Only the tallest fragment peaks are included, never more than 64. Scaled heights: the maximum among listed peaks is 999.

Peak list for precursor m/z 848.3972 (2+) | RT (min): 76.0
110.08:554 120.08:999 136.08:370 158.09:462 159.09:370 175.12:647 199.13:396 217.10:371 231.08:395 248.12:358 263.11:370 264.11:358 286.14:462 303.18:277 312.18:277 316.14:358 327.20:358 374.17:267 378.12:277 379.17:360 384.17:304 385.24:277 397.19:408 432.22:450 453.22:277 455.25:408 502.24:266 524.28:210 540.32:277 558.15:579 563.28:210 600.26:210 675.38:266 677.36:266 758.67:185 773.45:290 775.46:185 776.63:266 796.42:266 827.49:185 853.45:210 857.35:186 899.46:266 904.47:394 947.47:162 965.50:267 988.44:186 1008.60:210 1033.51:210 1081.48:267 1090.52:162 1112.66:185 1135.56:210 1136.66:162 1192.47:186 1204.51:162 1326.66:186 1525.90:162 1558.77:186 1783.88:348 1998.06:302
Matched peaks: 120.08: imm F, 158.09: y1-NH3, 263.11: b2, 303.18: y2, 378.12: b3, 432.22: y3, 904.47: y7, 1033.51: y8
Potential peptides:
* FDDLATEVELMEQR (0.90)
Chemical formula: C72H114N18O27S
Error: -1.4 ppm
Intensity explained: 18%
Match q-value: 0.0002
Organism: Corynebacterium glutamicum
Measured neutral mass: 1694.780 Da

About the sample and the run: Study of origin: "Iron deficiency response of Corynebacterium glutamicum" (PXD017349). organism=Corynebacterium glutamicum ATCC 13032. Cells disrupted by bead beating; soluble proteins digested in solution with trypsin; ultrafiltered through a 10 kDa filter; nanoLC-MS/MS shotgun (DDA) and SWATH-MS on a TripleTOF 6600. Conditions of this sample: strain: ATCC 13032; genotype: wild type; material: cells; medium: glucose minimal medium; time: late exponential phase; treatment: regular iron; dose: 36 µM iron. Proteolysis: trypsin. Acquisition instrument: TripleTOF 6600.